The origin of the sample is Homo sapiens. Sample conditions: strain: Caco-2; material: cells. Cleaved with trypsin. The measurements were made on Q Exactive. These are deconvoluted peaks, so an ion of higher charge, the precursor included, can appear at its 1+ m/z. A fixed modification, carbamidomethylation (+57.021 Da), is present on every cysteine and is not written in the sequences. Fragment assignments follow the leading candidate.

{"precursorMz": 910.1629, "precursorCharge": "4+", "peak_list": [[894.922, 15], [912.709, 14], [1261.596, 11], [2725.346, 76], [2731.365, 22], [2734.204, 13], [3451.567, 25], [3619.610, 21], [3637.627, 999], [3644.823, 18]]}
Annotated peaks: 3451.57: y28, 3637.63: p
Shortlist:
1) ADAQQNKFNKDQQSAFYEILNM(+15.99)PNLNEEQR + a calcium ion in place of two protons (+37.947 Da) (site open): 0.40
Measured neutral mass: 3636.622 Da